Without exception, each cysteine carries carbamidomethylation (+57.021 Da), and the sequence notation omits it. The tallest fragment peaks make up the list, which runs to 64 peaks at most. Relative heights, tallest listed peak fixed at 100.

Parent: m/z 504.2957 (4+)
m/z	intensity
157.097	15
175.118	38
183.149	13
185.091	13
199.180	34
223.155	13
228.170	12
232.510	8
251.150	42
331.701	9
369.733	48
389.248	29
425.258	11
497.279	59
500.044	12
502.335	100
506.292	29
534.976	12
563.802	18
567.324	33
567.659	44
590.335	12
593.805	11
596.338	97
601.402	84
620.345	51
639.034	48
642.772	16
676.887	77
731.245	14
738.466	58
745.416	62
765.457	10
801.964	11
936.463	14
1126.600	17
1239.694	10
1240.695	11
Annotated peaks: 175.118 is y1 +R; 389.248 is y3 +LT; 502.335 is y4 +L; 601.402 is y5 +V; 738.466 is y6 +H; 369.733 is y6 2+; 506.292 is y8 2+ +CI; 1126.600 is y9 +D; 563.802 is y9 2+; 1239.694 is y10 +L; 620.345 is y10 2+; 676.887 is y11 2+ +L; 745.416 is y12 2+ +H; 497.279 is y12 3+; 801.964 is y13 2+ +L; 534.976 is y13 3+; 567.324 is y14 3+ +P; 596.338 is y15 3+ +S; 639.034 is y16 3+ +K; 228.170 is b2 +VK; 331.701 is b6 2+; 500.044 is precursor-NH3 4+; 157.097 is int SP-CO; 185.091 is int SP; 223.155 is int LH-CO; 251.150 is int LH; 567.659 is y14 3+ isotope; 1240.695 is y10 isotope
Proposed sequence: VKSPLHLLDCIHVLLTR
Certainty: high, 99%
Could also be: none
Modifications: only the fixed ones
Share of listed intensity explained: 88%
Source protein: Nuclear pore complex protein Nup155 (Nup155, Q99P88)
Order taken from the database: C10-I11, L15-T16

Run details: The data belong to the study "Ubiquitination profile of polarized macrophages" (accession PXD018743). The biological material was derived from Mus musculus. The enzyme used for digestion was trypsin. For these measurements the instrument was Q Exactive and fragmentation was done by HCD.